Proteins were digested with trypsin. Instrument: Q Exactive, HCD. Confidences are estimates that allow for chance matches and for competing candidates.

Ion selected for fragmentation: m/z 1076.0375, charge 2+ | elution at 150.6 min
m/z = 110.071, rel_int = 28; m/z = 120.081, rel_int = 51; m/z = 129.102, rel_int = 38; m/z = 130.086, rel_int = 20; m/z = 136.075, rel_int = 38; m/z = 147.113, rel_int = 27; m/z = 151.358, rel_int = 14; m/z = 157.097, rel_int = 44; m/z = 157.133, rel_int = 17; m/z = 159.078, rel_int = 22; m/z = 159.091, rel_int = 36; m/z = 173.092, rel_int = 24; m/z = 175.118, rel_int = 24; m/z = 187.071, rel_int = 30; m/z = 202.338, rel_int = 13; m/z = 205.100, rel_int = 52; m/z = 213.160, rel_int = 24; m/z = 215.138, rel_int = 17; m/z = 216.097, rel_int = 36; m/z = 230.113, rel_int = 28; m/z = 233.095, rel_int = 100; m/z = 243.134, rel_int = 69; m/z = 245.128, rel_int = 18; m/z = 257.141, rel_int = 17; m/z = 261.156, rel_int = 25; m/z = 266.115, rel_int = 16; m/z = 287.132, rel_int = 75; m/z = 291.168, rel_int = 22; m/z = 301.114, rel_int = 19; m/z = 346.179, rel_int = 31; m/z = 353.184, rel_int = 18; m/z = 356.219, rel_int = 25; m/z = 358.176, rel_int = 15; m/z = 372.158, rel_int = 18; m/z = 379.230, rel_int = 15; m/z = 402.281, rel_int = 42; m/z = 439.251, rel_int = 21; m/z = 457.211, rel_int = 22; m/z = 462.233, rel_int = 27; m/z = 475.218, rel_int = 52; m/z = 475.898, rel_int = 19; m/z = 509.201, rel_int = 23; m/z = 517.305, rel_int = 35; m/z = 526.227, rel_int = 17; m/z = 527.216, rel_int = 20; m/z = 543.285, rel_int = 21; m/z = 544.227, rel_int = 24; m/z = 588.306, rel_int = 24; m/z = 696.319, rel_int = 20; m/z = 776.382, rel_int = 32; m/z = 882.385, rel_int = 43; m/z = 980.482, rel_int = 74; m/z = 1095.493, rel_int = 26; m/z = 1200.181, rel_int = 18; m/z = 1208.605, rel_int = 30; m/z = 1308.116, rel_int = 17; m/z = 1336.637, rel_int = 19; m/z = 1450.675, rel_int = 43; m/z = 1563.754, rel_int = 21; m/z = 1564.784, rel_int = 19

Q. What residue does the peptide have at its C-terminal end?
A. The residue is lysine (K).

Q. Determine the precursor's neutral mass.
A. Multiplying (m/z − 1.00728) by 2 gives a neutral mass of 2150.060 Da.

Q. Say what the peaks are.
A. 147.113 is y1 +K, 402.281 is y3 +RV, 517.305 is y4 +D, 776.382 is y7 +GSD, 980.482 is y9 +GF, 1095.493 is y10 +D, 1208.605 is y11 +L, 1336.637 is y12 +Q, 1450.675 is y13 +N, 1563.754 is y14 +L, 233.095 is b2 +TM, 346.179 is b3 +L, 475.218 is b4 +E, 588.306 is b5 +L, 129.102 is y1-H2O, 130.086 is y1-NH3, 457.211 is b4-H2O, 205.100 is a2, 356.219 is internal LEL, 120.081 is imm F

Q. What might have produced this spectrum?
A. {"TMLELLNQLDGFGSDDRVK": "very high, 99%"}

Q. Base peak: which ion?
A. The peak at m/z 233.095 is b2: the first 2 residues (TM), charge 1+.

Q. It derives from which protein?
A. 26S proteasome regulatory subunit 6A (DASC09_052740, A0AAV5QTW8, Saccharomycopsis crataegensis), residues 314 to 332.

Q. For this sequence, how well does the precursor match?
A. That is an error of -3.4 ppm, since the calculated m/z is 1076.0412.